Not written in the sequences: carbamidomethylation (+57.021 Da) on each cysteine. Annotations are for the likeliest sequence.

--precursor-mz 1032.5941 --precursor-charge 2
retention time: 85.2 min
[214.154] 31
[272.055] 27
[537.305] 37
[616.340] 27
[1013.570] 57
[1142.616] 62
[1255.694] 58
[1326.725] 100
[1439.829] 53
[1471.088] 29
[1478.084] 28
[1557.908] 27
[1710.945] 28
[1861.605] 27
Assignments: 616.34 is y6 | 1013.57 is y10 | 1142.62 is y11 +E | 1255.69 is y12 +L | 1326.73 is y13 +A | 1439.83 is y14 +L | 537.31 is b5-17 | 214.15 is a2
What it could be:
1. QLIQAALALEGVQLGAALER (prob. 0.90)
PTMs: none
Theoretical neutral mass: 2063.1739 Da
Mass error: -0.1 ppm
Backbone bonds with an ion: 6 of 19
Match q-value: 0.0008
Residues whose order the peaks leave open: Q1-A6, G11-L14, G15-R20

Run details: Digested with trypsin. Instrument used: Q Exactive HF.